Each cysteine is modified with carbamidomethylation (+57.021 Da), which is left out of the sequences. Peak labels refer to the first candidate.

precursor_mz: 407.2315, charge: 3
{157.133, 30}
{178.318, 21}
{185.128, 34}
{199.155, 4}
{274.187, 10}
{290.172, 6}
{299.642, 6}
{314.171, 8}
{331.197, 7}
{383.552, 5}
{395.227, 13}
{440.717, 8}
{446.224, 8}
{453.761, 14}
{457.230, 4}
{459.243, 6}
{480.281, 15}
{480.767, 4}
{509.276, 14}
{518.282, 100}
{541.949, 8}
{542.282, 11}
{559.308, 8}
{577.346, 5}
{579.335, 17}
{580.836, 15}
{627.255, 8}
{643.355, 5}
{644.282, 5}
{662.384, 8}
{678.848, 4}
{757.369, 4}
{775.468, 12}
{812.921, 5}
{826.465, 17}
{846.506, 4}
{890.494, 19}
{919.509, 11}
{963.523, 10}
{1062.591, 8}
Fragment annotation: 274.187 is y2; 579.335 is y5; 290.172 is y5 2+; 453.761 is y8 2+; 518.282 is y9 2+; 383.552 is y10 3+; 395.227 is z3; 662.384 is z6; 775.468 is z7; 890.494 is z8; 185.128 is b2; 314.171 is b3; 542.282 is b5; 331.197 is c3; 446.224 is c4; 559.308 is c5; 826.465 is c8; 963.523 is c9; 1062.591 is c10; 509.276 is y9-H2O 2+; 157.133 is a2; 457.230 is int EDLV
Plausible peptides:
1. AIEDLVPAHVR	high
Molecular formula: C54H90N16O16; Calculated mass: 1218.6721 Da; Error: +0.5 ppm; Intensity explained: 73%; Backbone bonds with an ion: 9 of 10

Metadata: The sample: organism: Homo sapiens; method: Orbitrap Fusion Lumos, trypsin digest, EThcD. Cleaved with trypsin. Precursors were fragmented using EThcD.